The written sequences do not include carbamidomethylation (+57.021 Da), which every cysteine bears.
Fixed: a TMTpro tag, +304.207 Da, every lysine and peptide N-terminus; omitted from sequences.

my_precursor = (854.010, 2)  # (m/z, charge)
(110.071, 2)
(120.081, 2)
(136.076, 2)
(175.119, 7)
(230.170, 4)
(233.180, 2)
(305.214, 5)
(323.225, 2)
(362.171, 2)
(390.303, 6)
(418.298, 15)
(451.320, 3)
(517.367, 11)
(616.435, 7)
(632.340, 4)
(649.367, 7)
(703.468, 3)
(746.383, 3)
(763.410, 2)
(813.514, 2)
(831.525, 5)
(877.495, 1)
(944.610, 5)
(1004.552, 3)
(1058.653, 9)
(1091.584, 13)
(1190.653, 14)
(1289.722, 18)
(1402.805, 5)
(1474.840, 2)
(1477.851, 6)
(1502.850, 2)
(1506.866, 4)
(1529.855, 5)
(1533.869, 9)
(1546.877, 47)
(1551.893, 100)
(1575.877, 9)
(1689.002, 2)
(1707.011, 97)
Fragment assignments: 136.08 Imm-Y, 175.12 y1, 305.21 intact tag, 362.17 PYT internal, 390.30 a1, 418.30 b1, 517.37 b2, 616.44 b3, 632.34 y5-NH3, 649.37 y5, 703.47 b4, 746.38 y6-NH3, 763.41 y6, 813.51 b5-H2O, 831.53 b5, 944.61 b6, 1004.55 y8, 1058.65 b7, 1091.58 y9, 1190.65 y10, 1289.72 y11, 1707.01 precursor
Proposed sequence: LVVSQLNPYTLR
Match confidence: near certain
Close rivals: -
Modified residues: only the fixed ones
Chemical formula: C72[13C]7H132N18[15N]2O21
Calculated monoisotopic mass: 1706.0051 Da
Bonds covered: 8 of 11
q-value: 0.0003
From protein: Adhesion G protein-coupled receptor L1 (Adgrl1, O88917)
Measured neutral mass: 1706.005 Da
Residues the ladder does not order: P8-L11

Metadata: Sample origin: Rattus norvegicus. Recorded for this sample: material: hippocampus; time: young adult (8 weeks old at start); tmt mix: ethanol gavage and water gavage rats; fraction: 19. Digested with trypsin. Mass spectrometer: Q Exactive HF.